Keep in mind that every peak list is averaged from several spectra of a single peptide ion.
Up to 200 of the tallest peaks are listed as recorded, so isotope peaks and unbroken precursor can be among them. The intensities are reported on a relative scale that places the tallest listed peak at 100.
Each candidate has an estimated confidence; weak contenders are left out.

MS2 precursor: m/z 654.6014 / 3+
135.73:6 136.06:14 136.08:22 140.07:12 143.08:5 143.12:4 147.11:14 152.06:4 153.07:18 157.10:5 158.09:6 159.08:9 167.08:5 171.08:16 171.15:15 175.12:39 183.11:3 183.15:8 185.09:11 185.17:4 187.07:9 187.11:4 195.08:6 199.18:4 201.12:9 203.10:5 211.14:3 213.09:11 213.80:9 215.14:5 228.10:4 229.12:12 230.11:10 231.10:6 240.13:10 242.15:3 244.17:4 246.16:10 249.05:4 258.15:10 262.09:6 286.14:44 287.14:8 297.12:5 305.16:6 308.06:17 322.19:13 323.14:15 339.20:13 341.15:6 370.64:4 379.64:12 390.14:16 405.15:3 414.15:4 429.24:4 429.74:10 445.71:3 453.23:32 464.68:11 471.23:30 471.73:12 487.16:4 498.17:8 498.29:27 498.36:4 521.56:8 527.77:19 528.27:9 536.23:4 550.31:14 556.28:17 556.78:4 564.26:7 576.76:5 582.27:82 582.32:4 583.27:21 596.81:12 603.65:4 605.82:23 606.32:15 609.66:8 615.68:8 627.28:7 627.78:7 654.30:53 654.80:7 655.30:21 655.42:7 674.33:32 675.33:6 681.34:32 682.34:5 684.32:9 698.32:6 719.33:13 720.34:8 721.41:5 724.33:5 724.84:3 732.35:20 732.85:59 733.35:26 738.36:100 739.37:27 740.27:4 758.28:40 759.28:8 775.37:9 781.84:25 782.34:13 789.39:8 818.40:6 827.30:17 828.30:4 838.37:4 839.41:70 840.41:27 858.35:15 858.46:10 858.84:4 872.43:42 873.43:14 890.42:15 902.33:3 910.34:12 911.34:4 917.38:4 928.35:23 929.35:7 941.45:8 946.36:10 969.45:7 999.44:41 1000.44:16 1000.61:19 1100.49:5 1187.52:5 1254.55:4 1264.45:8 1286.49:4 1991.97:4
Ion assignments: 175.12 y1 +R, 322.19 y2 +F, 453.23 y3 +M, 582.27 y4 +E, 681.34 y5 +V, 738.36 y6 +G, 839.41 y7 +T, 999.44 y8 +C[+57.0215], 1100.49 y9 +T, 258.15 b2 +KE, 158.09 y1-NH3, 305.16 y2-NH3, 564.26 y4-H2O, 240.13 b2-H2O, 286.14 int. GVE, 287.14 int. GVE M+1, 583.27 y4 M+1, 682.34 y5 M+1, 739.37 y6 M+1, 840.41 y7 M+1, 1000.44 y8 M+1
First choice: KET[+79.9663]QKS[+79.9663]TC[+57.0215]TGVEMFR
Probability correct: 0.90
Formula: C74H126N22O32P2S2
Theoretical neutral mass: 1960.7825 Da
Share of listed intensity explained: 31%
Backbone bonds with an ion: 10 of 14
Residues the ladder does not order: K1-E2, T3-S6

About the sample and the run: Sample: Escherichia coli. These are HCD spectra.